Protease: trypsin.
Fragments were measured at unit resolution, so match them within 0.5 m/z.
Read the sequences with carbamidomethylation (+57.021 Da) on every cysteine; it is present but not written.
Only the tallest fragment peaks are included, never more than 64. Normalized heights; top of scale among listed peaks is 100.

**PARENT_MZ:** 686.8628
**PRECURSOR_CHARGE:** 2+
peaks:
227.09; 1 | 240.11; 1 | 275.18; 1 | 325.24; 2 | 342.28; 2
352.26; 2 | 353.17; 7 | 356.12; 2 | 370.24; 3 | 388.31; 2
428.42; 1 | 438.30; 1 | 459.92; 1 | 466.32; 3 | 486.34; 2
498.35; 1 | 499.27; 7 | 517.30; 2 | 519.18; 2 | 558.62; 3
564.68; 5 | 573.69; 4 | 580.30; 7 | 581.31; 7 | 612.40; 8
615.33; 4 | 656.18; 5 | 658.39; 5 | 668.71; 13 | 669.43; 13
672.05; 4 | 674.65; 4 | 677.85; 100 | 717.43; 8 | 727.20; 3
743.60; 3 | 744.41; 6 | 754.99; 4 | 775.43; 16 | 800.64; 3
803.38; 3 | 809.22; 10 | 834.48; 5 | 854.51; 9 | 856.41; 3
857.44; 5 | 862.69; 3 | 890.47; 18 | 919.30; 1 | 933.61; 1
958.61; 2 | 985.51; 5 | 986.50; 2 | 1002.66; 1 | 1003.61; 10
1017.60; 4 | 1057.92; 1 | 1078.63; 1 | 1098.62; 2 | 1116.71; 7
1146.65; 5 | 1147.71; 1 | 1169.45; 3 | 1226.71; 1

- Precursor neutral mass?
  1371.711 Da, from (m/z − 1.00728) × 2.

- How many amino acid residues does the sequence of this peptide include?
  Number of residues: 11.

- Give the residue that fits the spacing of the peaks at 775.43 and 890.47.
  The peaks are 115.04 apart, matching aspartate (D) with residue mass 115.03.

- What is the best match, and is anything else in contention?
  1. QQILDYIETNK[+8.0142] [0.98]

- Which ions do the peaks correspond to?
  240.11 -> b2-NH3 | 342.28 -> a3 | 466.32 -> b4-NH3 | 499.27 -> y4 | 580.30 -> b5-H2O | 581.31 -> b5-NH3 | 612.40 -> y5 | 677.85 -> precursor-H2O++ | 744.41 -> b6-NH3 | 775.43 -> y6 | 856.41 -> b7-H2O | 857.44 -> b7-NH3 | 890.47 -> y7 | 1003.61 -> y8 or b8 | 1116.71 -> y9 | 1226.71 -> y10-H2O

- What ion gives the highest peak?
  m/z 677.85, ion precursor-H2O++, the whole peptide after loss of water.